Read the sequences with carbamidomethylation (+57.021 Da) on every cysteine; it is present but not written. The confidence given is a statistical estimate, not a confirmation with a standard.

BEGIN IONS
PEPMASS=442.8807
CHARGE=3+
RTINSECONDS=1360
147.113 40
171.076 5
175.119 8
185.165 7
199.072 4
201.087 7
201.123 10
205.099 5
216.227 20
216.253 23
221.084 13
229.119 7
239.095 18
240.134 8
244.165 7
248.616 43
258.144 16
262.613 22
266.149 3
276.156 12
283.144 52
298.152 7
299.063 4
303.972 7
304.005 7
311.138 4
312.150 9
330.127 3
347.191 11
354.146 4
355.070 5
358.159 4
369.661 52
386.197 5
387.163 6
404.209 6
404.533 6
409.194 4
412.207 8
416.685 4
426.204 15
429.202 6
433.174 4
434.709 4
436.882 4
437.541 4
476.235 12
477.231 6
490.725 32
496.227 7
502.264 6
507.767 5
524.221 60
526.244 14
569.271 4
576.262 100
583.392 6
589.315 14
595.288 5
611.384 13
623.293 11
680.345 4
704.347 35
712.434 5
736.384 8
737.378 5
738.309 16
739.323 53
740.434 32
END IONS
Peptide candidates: {"DRDHVDIEAEK": "99%"}
PTMs: none
Chemical formula: C54H87N17O22
Calculated mass: 1325.6212 Da
Error: -0.7 ppm
Explained intensity: 42%
Stretches of unproven order: D1-D3
Labelled peaks:
147.113	y1
258.144	y2-18
262.613	b4(2+)
276.156	y2
312.150	b5(2+)
330.127	int(EAE)
347.191	y3
358.159	int(DIE)
369.661	b6(2+)
387.163	b3
409.194	int(RDH)
426.204	b7(2+)
429.202	int(DIEA)
436.882	prec-18(3+)
476.235	y4
490.725	b8(2+)
496.227	a4
524.221	b4
526.244	b9(2+)
589.315	y5
623.293	b5
704.347	y6
738.309	b6

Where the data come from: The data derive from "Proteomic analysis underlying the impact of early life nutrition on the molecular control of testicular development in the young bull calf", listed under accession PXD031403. Taxon: Bos taurus. Sample details: material: testes parenchyma. The protease used was trypsin. For these measurements the instrument was Q Exactive and fragmentation was done by HCD.